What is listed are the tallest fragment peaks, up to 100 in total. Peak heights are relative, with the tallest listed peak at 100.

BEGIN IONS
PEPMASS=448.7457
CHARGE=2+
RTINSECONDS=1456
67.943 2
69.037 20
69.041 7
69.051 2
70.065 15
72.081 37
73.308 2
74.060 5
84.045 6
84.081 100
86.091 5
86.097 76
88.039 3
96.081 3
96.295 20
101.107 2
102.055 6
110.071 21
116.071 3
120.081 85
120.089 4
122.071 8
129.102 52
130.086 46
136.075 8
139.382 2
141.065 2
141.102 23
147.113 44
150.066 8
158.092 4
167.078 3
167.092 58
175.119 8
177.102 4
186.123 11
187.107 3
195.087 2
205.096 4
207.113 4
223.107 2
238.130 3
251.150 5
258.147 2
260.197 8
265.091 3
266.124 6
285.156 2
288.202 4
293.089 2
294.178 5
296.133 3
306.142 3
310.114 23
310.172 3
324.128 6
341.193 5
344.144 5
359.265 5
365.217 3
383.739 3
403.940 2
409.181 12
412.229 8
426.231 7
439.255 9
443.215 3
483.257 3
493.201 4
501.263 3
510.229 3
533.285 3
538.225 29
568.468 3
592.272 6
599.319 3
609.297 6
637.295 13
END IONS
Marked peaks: {"72.081": "imm. V", "84.045": "imm. E-H2O", "84.081": "imm. K-NH3", "86.097": "imm. L/I", "88.039": "imm. D", "101.107": "imm. K", "102.055": "imm. E", "110.071": "imm. H", "129.102": "y1-H2O", "130.086": "y1-NH3", "147.113": "y1", "167.092": "a1", "195.087": "b1", "260.197": "y2", "310.114": "b2", "344.144": "int(DVE)", "359.265": "y3", "409.181": "b3", "443.215": "int(DVEV)", "510.229": "a4", "538.225": "b4", "609.297": "a5", "637.295": "b5"}
Proposed peptides: {"[Carbamidomethyl]-HDVEVLK": "toss-up", "H[Carbamidomethyl]DVEVLK": "long shot"}
From protein: Aerobic respiration control sensor protein ArcB (arcB, P58363)
Organism: Escherichia coli

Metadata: Sample from Escherichia coli. The sample was digested using trypsin. The fragmentation method was HCD, and the measurements were made on Q Exactive.